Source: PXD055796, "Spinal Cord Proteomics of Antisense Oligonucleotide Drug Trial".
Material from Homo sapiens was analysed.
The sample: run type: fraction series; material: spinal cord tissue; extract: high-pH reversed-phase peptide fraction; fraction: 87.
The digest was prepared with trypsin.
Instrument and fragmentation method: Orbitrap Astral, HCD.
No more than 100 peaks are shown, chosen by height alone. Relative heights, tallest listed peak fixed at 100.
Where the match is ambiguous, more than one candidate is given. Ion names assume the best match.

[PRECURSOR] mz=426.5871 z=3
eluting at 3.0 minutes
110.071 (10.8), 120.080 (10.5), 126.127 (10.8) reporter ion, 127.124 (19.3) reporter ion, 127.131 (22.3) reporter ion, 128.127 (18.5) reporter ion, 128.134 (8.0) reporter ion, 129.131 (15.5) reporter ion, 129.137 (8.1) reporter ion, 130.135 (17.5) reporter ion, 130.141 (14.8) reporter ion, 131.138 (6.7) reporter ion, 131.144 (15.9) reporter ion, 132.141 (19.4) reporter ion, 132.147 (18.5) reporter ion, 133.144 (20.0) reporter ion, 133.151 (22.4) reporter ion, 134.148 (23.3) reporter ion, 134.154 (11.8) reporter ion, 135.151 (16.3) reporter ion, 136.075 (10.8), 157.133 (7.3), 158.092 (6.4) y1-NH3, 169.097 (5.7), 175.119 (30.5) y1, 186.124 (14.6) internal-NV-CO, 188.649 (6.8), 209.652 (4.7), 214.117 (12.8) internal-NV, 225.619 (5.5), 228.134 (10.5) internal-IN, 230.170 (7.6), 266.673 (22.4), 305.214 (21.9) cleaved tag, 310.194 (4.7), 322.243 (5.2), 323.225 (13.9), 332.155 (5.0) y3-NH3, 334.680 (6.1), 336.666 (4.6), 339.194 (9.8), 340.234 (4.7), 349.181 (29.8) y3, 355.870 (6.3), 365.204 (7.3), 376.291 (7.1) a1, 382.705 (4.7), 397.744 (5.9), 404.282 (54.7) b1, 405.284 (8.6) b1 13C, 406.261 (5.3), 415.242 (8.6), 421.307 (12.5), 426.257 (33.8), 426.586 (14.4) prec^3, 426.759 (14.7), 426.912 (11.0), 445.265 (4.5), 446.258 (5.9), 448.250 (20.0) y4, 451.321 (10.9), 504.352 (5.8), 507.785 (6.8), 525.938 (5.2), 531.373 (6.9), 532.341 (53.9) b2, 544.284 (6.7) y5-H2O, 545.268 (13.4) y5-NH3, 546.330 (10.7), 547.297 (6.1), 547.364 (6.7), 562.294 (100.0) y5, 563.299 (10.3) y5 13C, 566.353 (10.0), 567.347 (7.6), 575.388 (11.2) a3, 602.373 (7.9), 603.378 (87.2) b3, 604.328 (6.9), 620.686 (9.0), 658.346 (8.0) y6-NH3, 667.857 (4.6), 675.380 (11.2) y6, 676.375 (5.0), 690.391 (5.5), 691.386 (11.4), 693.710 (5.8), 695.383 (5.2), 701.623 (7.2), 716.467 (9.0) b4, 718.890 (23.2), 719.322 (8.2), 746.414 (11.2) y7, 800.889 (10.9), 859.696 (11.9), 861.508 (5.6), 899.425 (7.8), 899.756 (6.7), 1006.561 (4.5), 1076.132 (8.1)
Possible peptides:
1. [TMTpro]-VQAINVSSR - confident, 99%
Mods: a TMTpro tag on the N-terminus | Monoisotopic mass: 1276.7424 Da | Residues whose order the peaks leave open: none